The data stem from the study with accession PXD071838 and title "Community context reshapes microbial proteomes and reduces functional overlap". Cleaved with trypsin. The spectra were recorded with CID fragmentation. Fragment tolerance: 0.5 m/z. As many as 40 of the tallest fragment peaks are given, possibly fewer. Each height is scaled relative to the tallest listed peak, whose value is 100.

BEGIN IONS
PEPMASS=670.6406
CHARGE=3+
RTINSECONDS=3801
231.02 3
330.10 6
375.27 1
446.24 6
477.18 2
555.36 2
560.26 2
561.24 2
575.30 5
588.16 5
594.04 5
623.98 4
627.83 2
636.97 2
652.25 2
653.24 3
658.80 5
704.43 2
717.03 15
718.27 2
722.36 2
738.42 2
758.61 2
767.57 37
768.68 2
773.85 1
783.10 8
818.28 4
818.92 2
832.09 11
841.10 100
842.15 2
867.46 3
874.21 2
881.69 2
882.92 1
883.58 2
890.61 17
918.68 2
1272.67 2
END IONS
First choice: DDVFTSVHIEEYEAEAR, secure, 99%
Molecular formula: C87H128N22O33 | Calculated mass: 2008.9014 Da | Precursor mass error: -0.7 ppm | Cleavages seen: 10 of 16 | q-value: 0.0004 | Source protein: DNA-directed RNA polymerase subunit beta (rpoB, A0A1M5ZRY5) | Location: 806-822 | Taxon: Butyrivibrio fibrisolvens | Neutral mass: 2008.900 Da | Residues the ladder does not order: S6-V7, H8-E10, E15-R17
Peak labels:
| m/z | ion |
|---|---|
| 841.10 | y14++ |
| 767.57 | y13++ |
| 890.61 | y15++ |
| 717.03 | y12++ |
| 832.09 | y14-H2O++ |
| 783.10 | b13++ |
| 446.24 | y4 |
| 330.10 | b3 |
| 575.30 | y5 |
| 594.04 | y15+++ |
| 623.98 | y10++ |
| 818.28 | b14++ |
| 867.46 | y7 |
| 231.02 | b2 |
| 738.42 | y6 |
| 1272.67 | b11 |